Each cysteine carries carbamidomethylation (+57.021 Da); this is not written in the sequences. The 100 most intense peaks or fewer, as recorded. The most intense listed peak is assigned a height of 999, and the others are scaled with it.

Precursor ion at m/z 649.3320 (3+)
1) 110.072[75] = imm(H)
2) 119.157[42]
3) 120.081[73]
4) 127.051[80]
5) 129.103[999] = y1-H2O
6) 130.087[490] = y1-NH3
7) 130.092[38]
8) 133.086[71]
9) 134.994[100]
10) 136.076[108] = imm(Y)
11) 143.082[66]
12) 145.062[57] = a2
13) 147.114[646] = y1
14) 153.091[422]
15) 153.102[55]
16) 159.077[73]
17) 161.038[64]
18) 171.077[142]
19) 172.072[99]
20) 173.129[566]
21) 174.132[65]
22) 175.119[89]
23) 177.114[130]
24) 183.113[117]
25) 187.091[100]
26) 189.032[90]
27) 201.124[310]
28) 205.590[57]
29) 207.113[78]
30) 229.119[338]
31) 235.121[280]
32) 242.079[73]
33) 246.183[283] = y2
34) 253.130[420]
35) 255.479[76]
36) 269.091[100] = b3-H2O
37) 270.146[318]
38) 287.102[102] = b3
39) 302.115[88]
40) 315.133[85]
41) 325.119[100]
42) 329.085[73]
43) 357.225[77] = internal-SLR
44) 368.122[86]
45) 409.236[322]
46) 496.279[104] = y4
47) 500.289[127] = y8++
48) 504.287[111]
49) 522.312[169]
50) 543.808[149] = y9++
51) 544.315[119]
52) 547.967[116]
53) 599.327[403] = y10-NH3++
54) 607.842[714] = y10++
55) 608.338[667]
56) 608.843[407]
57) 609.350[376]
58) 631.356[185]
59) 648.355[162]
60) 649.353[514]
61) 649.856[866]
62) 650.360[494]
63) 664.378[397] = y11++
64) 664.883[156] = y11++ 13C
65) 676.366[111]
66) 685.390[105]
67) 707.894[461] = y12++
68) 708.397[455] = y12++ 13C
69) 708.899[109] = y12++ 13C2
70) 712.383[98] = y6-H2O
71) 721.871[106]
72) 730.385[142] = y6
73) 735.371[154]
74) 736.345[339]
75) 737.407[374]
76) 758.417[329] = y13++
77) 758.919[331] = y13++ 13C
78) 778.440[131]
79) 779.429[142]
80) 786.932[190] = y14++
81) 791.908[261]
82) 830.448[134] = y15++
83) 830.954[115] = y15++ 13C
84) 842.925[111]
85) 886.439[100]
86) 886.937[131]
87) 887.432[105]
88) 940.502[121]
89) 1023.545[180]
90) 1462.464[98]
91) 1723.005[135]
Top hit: DGNSGTSIQSLRPHSYVK (99%)
Mods: none
Molecular formula: C82H132N26O29
Error: +4.5 ppm
Source protein: 1-acylglycerol-3-phosphate O-acyltransferase ABHD5 (ABHD5, Q8WTS1)
Protein positions: 301-318
Precursor neutral mass: 1944.974 Da
Residues the ladder does not order: D1-N3, L11-R12, P13-H14, S15-Y16

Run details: Species sampled: Homo sapiens. Precursor fragmentation: HCD.